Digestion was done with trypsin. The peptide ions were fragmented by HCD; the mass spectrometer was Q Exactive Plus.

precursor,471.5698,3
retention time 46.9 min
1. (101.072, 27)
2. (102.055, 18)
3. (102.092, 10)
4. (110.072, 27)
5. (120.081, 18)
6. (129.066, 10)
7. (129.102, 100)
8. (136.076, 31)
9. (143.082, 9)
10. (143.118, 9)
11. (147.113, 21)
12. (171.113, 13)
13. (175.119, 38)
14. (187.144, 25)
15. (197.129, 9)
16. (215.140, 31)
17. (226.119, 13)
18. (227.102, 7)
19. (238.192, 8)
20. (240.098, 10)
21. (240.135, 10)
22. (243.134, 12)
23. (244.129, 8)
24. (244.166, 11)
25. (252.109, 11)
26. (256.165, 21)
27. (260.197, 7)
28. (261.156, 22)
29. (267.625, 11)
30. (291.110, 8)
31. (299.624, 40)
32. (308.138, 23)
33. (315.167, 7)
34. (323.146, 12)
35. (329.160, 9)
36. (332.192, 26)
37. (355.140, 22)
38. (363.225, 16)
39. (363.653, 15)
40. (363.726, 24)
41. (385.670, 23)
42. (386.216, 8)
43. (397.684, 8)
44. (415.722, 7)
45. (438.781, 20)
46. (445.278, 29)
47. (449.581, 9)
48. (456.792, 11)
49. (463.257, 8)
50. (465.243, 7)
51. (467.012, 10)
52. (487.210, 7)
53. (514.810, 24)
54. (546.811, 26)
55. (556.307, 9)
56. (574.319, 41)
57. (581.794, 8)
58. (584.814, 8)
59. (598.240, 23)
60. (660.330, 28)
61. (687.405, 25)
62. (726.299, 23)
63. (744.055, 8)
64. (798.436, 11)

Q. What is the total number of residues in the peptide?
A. Number of residues: 12.

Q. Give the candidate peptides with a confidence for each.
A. NHAM[Oxidation]QQLEIANK
P(correct): 99%

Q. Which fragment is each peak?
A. 101.072 (Imm-Q); 102.055 (Imm-E); 110.072 (Imm-H); 129.102 (y1-18); 147.113 (y1); 244.129 (y2-17); 252.109 (b2); 261.156 (y2); 291.110 (b5-17^2+); 299.624 (b5^2+); 315.167 (y3-17); 323.146 (b3); 332.192 (y3); 355.140 (b6-17^2+); 363.653 (b6^2+); 445.278 (y4); 463.257 (y8-18^2+); 556.307 (y5-18); 574.319 (y5); 598.240 (b5); 687.405 (y6); 726.299 (b6); 798.436 (y7-17)